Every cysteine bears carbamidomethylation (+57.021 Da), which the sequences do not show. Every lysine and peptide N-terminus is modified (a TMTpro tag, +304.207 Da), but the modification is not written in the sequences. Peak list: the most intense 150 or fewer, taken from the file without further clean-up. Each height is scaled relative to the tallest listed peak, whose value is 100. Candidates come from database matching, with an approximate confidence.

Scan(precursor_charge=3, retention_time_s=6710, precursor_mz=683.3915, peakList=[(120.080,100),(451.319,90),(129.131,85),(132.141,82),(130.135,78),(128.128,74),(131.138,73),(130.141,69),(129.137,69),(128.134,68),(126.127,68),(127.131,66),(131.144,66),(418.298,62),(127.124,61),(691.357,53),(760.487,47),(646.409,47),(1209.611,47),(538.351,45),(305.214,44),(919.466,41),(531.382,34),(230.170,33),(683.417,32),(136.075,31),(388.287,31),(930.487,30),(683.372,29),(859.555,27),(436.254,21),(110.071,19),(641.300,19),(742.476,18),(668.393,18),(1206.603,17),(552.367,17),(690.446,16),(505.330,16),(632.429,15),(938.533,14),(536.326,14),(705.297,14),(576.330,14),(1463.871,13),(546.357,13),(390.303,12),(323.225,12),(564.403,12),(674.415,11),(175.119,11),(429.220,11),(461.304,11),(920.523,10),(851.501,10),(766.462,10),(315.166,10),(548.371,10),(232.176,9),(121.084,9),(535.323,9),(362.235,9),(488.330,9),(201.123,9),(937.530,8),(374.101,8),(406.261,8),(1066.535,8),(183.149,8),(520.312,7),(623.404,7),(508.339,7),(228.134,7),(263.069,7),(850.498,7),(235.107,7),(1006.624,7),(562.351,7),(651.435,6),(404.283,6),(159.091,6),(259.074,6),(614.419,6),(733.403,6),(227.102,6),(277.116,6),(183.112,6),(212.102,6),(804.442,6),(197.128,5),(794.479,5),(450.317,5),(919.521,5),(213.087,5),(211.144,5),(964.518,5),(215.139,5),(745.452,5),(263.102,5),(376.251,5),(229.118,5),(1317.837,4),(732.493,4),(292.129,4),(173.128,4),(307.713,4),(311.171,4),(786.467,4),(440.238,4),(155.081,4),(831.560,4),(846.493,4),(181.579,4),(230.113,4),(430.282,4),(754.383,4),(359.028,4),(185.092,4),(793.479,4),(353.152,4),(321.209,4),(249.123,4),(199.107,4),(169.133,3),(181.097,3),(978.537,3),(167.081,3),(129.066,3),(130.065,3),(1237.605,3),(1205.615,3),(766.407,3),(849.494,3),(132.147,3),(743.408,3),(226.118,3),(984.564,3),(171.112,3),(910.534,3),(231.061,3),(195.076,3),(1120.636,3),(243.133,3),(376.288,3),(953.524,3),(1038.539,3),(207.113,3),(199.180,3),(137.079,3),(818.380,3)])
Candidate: IITQVFEM(+15.99)DISK 0.99
Modified residues: oxidation on M8
Calculated monoisotopic mass: 2047.1521 Da
Precursor error: +0.3 ppm
Share of listed intensity explained: 56%
Bonds covered: 10 of 11
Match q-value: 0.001
Protein match: TBC1 domain family member 4 (Tbc1d4, Q8BYJ6)
Interpreted peaks:
451.319	y1
538.351	y2
651.435	y3
766.462	y4
418.298	b1
531.382	b2
632.429	b3
760.487	b4
859.555	b5
1006.624	b6
849.494	y5-CH4SO
978.537	y6-CH4SO
614.419	b3-H2O
742.476	b4-H2O
390.303	a1
732.493	a4
831.560	a5
120.080	immonium F
305.214	tag ion
126.127	tag reporter
127.124	tag reporter
127.131	tag reporter
128.128	tag reporter
128.134	tag reporter
129.131	tag reporter
129.137	tag reporter
130.135	tag reporter
130.141	tag reporter
131.138	tag reporter
131.144	tag reporter
132.141	tag reporter
132.147	tag reporter
121.084	immonium F M+1

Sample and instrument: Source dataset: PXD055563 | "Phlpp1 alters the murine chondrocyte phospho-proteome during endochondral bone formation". Derived from Mus musculus. Protein digestion was performed with trypsin. The instrument used was Orbitrap Fusion Lumos.